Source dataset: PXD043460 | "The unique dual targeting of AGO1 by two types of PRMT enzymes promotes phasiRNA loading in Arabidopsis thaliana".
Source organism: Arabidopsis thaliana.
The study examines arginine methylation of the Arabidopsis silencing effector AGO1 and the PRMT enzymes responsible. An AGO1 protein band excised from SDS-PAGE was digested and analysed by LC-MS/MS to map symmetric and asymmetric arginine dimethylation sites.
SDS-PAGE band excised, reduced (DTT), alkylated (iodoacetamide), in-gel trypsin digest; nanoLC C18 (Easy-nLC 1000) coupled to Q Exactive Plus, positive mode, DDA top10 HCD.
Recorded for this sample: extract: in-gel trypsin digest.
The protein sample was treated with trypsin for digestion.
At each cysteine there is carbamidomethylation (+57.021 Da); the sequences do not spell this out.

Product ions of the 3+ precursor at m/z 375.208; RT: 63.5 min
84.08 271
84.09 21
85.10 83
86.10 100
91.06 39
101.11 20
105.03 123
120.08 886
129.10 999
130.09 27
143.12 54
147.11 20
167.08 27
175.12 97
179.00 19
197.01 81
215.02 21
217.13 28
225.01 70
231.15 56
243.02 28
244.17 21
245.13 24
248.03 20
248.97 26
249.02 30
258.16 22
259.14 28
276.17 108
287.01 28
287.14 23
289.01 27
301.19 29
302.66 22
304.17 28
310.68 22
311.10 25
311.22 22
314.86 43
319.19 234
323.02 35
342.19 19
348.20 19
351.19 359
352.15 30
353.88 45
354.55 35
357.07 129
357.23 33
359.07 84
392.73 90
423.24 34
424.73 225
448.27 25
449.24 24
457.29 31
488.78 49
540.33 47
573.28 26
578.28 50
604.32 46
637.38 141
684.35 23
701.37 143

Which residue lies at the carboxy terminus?
Lysine, written K.

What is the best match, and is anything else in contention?
FKFPM(+15.99)RPGK (prob. 95%)

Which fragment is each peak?
84.08 immonium K-NH3 | 101.11 immonium K | 120.08 immonium F | 129.10 y1-H2O | 130.09 y1-NH3 | 147.11 y1 | 258.16 b2-H2O | 259.14 b2-NH3 | 276.17 b2 | 301.19 y3 | 302.66 y5++ | 319.19 y6-CH4SO++ | 351.19 y6++ | 353.88 prec-CH4SO+++ | 392.73 y7-CH4SO++ | 423.24 b3 | 424.73 y7++ | 457.29 y4 | 488.78 y8++ | 540.33 y5-CH4SO | 604.32 y5 | 637.38 y6-CH4SO | 684.35 y6-NH3 | 701.37 y6